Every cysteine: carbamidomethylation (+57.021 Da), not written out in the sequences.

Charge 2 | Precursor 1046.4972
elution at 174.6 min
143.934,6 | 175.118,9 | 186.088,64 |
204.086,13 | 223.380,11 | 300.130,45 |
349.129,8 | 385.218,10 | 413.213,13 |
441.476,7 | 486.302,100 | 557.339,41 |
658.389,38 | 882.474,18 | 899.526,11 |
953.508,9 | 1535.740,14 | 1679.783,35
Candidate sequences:
* NANIGSGTCGTCQLTAPLTR (confidence 0.90)
Elemental formula: C83H142N28O31S2
Theoretical neutral mass: 2090.9837 Da
Precursor mass error: -1.9 ppm
Source protein: Uncharacterized protein (TRIADDRAFT_55382, B3RUR3)
Protein positions: 309-328
Precursor neutral mass: 2090.980 Da
Ions assigned:
143.934,6 <unassigned> | 175.118,9 <y(1)+> | 186.088,64 <b(2)+> |
204.086,13 <unassigned> | 223.380,11 <unassigned> | 300.130,45 <b(3)+> |
349.129,8 <unassigned> | 385.218,10 <a(4)+> | 413.213,13 <b(4)+> |
441.476,7 <unassigned> | 486.302,100 <y(4)+> | 557.339,41 <y(5)+> |
658.389,38 <y(6)+> | 882.474,18 <unassigned> | 899.526,11 <y(8)+> |
953.508,9 <unassigned> | 1535.740,14 <y(14)+> | 1679.783,35 <y(16)+>

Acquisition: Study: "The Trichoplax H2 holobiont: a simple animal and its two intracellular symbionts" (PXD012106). The sample was prepared from Trichoplax sp. H2. Recorded for this sample: material: whole animals. Protease: trypsin. Measured on Q Exactive (HCD).